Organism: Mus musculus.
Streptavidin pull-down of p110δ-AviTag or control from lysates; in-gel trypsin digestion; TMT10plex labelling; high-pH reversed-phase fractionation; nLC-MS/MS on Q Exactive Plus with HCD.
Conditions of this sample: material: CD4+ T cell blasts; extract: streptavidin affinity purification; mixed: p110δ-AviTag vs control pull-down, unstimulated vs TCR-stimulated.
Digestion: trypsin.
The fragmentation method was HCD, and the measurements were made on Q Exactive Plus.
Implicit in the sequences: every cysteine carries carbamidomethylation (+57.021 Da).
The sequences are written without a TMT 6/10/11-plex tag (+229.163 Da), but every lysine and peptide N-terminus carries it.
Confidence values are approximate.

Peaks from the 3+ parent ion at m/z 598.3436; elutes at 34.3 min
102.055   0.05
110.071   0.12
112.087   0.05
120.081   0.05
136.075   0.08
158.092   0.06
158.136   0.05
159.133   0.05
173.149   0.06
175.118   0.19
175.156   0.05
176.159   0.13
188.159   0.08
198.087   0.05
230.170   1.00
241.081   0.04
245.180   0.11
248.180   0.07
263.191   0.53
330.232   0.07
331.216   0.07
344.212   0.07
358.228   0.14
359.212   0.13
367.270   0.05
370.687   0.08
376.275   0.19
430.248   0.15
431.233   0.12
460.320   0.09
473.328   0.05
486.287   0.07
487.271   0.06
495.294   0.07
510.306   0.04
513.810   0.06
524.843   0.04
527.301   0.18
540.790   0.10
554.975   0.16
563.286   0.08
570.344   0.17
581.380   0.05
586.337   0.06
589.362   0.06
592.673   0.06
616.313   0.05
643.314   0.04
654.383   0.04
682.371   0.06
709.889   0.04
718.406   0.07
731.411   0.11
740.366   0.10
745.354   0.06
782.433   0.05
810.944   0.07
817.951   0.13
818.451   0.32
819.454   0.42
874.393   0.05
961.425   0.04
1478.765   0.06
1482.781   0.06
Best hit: QEEEESVKK
Confidence: 0.99
Competing matches: none
Modified residues: only the fixed ones
Molecular formula: C69[13C]12H136N15[15N]3O26
Calculated mass: 1792.0187 Da
Precursor mass error: -5.4 ppm
Intensity explained: 30%
Protein: YTH domain-containing family protein 2 (Ythdf2, Q91YT7)
Residues the ladder does not order: none
Peak labels: 230.170 = cleaved tag, 376.275 = y1, 358.228 = b1, 460.320 = y4²⁺, 718.406 = y8²⁺, 330.232 = a1, 592.673 = precursor-NH3³⁺, 487.271 = b2, 745.354 = b4, 589.362 = y6²⁺, 102.055 = Imm-E, 616.313 = b3, 874.393 = b5, 367.270 = y2²⁺, 709.889 = y8-NH3²⁺, 961.425 = b6, 524.843 = y5²⁺